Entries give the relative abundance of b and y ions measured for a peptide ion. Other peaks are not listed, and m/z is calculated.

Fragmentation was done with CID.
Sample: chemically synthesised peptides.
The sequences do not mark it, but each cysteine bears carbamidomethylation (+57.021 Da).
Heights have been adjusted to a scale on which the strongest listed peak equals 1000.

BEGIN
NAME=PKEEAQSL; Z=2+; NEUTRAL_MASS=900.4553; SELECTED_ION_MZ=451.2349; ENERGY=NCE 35
m/z	intensité	attribution
132.10	64	y1
219.13	681	y2
226.15	128	b2
342.17	64	b6++
347.19	85	y3
355.20	85	b3
385.69	489	b7++
418.23	192	y4
484.24	192	b4
547.27	43	y5
555.28	192	b5
676.31	85	y6
683.34	1000	b6
770.37	213	b7
804.41	64	y7
END

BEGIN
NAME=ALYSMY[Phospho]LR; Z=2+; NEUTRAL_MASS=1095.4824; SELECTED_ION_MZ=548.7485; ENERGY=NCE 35
m/z	intensité	attribution
185.13	100	b2
288.20	40	y2
331.64	10	y4++
348.19	150	b3
435.22	100	b4
456.69	1000	y6++
513.23	50	y7++
531.23	330	y3
566.26	40	b5
662.27	220	y4
749.31	590	y5
809.29	30	b6
912.37	490	y6
922.38	20	b7
END

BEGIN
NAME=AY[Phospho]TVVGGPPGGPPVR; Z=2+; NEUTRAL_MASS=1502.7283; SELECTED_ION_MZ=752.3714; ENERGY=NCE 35
m/z	intensité	attribution
315.07	70	b2
371.24	10	y3
416.12	80	b3
468.29	120	y4
495.28	10	y11++
515.19	170	b4
525.31	50	y5
582.34	20	y6
595.34	20	y13++
614.26	300	b5
671.28	120	b6
679.39	40	y7
716.85	10	y14++
728.30	170	b7
776.44	360	y8
825.35	20	b8
833.46	270	y9
890.48	1000	y10
922.41	10	b9
979.43	40	b10
989.55	270	y11
1036.45	110	b11
1088.62	50	y12
1189.67	40	y13
1329.62	60	b14
END

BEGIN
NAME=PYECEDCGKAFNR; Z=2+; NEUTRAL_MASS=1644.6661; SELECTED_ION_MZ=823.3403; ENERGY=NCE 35
m/z	intensité	attribution
261.12	50	b2
289.16	40	y2
346.70	20	y6++
390.17	160	b3
426.71	90	y7++
436.23	240	y3
484.22	10	y8++
507.27	510	y4
550.20	150	b4
570.21	20	b9++
605.73	100	b10++
628.76	260	y10++
635.36	90	y5
679.24	140	b5
692.38	200	y6
693.28	420	y11++
736.28	30	b12++
774.81	320	y12++
794.27	730	b6
852.41	1000	y7
954.30	60	b7
967.44	420	y8
1011.32	60	b8
1096.48	340	y9
1139.41	280	b9
1210.45	110	b10
1256.51	420	y10
1357.52	80	b11
1385.56	210	y11
1471.56	110	b12
1548.62	60	y12
END

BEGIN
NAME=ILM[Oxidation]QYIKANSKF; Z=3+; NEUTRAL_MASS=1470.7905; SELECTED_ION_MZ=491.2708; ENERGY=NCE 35
m/z	intensité	attribution
166.09	60	y1
227.18	110	b2
294.18	10	y2
347.70	40	y6++
374.21	30	b3
381.21	10	y3
404.24	30	y7++
453.76	120	b7++
485.77	20	y8++
546.30	20	b9++
549.80	120	y9++
566.29	30	y5
589.82	10	b10++
623.32	1000	y10++
653.86	50	b11++
665.33	30	b5
679.86	320	y11++
694.39	30	y6
778.42	20	b6
END

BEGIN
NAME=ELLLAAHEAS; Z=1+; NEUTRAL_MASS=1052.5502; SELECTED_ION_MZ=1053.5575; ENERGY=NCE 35
m/z	intensité	attribution
443.19	130	y4
514.23	80	y5
540.34	20	b5
585.26	80	y6
611.38	60	b6
698.35	70	y7
748.44	340	b7
811.43	70	y8
877.48	1000	b8
924.51	20	y9
948.51	990	b9
END